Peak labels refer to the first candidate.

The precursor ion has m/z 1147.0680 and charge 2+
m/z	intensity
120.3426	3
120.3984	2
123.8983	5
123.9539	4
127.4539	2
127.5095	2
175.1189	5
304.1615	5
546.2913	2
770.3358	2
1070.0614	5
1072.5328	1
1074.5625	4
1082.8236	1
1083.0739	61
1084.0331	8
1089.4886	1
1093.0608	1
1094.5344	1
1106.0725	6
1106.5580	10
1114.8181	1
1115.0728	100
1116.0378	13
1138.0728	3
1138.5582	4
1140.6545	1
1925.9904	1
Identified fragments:
m/z 1115.0728: parent-CH4SO++
m/z 304.1615: y2
m/z 175.1189: y1
m/z 1138.5582: parent-NH3++
m/z 1138.0728: parent-H2O++
m/z 546.2913: y4
m/z 1140.6545: b10
m/z 1089.4886: y9-CH4SO
Sequences that fit:
1) AKTQINSQLRPM[Oxidation]M[Oxidation]SELEER, probability 0.60
2) something else, probability 0.40

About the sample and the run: The material is from Homo sapiens. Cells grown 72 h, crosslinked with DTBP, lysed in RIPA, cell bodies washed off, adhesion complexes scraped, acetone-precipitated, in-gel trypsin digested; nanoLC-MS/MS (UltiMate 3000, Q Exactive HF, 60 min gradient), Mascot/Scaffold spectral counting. Sample details: material: integrin adhesion complexes from keratinocytes; time: 72 h culture; extract: DTBP-crosslinked integrin adhesion complex isolation, in-gel trypsin digestion. enzyme=trypsin. MS/MS acquired on Q Exactive HF.